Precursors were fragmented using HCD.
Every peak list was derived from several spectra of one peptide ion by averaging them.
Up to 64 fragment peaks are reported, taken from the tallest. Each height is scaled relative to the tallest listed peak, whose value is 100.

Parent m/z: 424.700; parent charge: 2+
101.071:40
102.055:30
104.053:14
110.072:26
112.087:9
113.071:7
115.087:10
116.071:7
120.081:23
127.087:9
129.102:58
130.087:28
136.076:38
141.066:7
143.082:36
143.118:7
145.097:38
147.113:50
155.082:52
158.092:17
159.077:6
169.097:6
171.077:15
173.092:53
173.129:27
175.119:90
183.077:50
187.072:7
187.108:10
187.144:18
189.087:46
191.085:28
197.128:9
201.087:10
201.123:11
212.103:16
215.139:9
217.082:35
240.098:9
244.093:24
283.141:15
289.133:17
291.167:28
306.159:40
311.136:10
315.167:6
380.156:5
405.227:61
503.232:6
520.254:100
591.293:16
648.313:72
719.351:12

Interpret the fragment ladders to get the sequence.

The neutral mass is 847.385 Da for the 2+ precursor at m/z 424.700.

y series, C-terminal residue first, counted from water plus a proton (19.018):
y1 175.119: +156.101 = R
y2 306.159: +131.040 = M
y3 405.227: +99.068 = V
y4 520.254: +115.027 = D
y5 591.293: +71.039 = A
y6 648.313: +57.020 = G
y7 719.351: +71.038 = A
Gap between the last y ion and the whole peptide (MH+): 129.04 = E

EAGADVMR matches; calculated mass 847.386 Da.

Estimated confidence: very high, 99%
Ions assigned:
520.254 y4
175.119 y1
648.313 y6
405.227 y3
173.092 a2
183.077 b2-18
306.159 y2
102.055 a1
244.093 int(GAD)
289.133 y2-17
158.092 y1-17
591.293 y5
104.053 imm M
719.351 y7
311.136 b4-18
201.087 b2
112.087 imm R-17
240.098 b3-18
187.072 int(AD)
503.232 y4-17
159.077 int(AD-28)